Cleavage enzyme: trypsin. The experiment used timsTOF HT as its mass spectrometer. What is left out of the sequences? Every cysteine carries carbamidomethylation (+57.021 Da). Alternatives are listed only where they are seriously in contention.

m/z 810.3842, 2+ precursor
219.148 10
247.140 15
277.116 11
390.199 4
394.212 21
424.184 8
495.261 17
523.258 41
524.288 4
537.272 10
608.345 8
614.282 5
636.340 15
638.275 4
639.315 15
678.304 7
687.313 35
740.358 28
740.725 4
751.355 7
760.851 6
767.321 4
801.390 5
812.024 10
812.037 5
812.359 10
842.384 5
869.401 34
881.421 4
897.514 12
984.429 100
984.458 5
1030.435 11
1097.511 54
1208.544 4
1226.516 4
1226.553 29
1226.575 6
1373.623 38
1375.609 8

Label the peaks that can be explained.
524.288 -> y4 | 639.315 -> y5 +D | 740.358 -> y6 +T | 869.401 -> y7 +E | 984.429 -> y8 +D | 1097.511 -> y9 +I | 1226.553 -> y10 +E | 1373.623 -> y11 +F | 687.313 -> y11 2+ | 760.851 -> y12 2+ +F | 394.212 -> b3 +VFF | 523.258 -> b4 +E | 636.340 -> b5 +I | 1208.544 -> y10-H2O | 678.304 -> y11-H2O 2+ | 219.148 -> a2 | 495.261 -> a4 | 608.345 -> a5 | 390.199 -> internal FEI | 424.184 -> internal FFE | 537.272 -> internal FFEI

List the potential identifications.
VFFEIDETDTTFR
Confidence: near certain, 99%

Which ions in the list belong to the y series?
y4, y5, y6, y7, y8, y9, y10, y11 and y12.

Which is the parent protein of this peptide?
Uncharacterized protein (NEF87_000216, A0ABY6HK84), residues 38 to 50.

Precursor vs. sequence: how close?
The expected m/z is 810.3830, making the error +1.4 ppm.

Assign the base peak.
mz=984.429; ion=y8; description=the last 8 residues (DETDTTFR), charge 1+